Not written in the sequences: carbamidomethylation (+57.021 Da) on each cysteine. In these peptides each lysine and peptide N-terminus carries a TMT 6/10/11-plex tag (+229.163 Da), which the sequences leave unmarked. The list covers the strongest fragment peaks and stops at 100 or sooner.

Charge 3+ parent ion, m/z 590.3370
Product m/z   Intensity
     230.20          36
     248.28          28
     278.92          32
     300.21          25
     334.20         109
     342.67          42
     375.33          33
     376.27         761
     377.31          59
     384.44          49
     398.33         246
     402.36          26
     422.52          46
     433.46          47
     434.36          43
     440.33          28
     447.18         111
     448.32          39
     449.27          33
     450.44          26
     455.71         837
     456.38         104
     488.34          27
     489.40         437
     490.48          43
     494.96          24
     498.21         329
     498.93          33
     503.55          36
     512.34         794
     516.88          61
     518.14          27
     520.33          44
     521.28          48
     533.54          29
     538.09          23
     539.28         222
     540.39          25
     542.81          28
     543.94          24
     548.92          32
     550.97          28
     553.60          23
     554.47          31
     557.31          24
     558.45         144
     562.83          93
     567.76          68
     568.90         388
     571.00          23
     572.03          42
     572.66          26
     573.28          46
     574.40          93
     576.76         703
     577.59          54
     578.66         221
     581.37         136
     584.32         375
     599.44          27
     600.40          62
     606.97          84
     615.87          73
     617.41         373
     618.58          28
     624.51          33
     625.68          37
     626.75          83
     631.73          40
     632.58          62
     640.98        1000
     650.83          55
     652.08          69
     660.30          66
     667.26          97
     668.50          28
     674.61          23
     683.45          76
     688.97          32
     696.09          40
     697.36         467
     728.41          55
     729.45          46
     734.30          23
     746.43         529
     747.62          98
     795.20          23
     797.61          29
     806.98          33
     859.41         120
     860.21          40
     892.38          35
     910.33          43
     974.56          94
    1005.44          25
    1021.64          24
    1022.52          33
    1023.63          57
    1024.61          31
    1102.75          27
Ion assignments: 376.27 [y1] | 489.40 [y2] | 617.41 [y3] | 746.43 [y4] | 859.41 [y5] | 974.56 [y6] | 615.87 [y8^2] | 539.28 [b3] | 667.26 [b4] | 334.20 [b4^2] | 398.33 [b5^2] | 455.71 [b6^2] | 512.34 [b7^2] | 576.76 [b8^2] | 640.98 [b9^2] | 697.36 [b10^2] | 600.40 [y3-NH3] | 728.41 [y4-H2O] | 606.97 [y8-H2O^2] | 521.28 [b3-H2O] | 447.18 [b6-NH3^2 or b6-H2O^2] | 584.32 [precursor-H2O^3] | 377.31 [y1+i] | 490.48 [y2+i] | 540.39 [b3+i] | 618.58 [y3+i] | 747.62 [y4+i]
Proposed sequence: ATHQQDIEQIK 99%
Mods: only the fixed ones | Formula: C71[13C]8H131N19[15N]2O24 | Calculated mass: 1767.9885 Da | Precursor error: +0.4 ppm | Intensity explained: 67% | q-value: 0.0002 | Source protein: Uncharacterized protein (PAPYR_2505, A0ABQ8URH6)

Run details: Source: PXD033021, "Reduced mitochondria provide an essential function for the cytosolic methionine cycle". Sample source (organism): Paratrimastix pyriformis. Sample details: material: cells; tmt channels: differential centrifugation subcellular fractions (LOPIT). Proteins were proteolysed with trypsin. Fragmentation: CID; instrument: Orbitrap Fusion. Expect fragment mass errors of up to 0.5 m/z.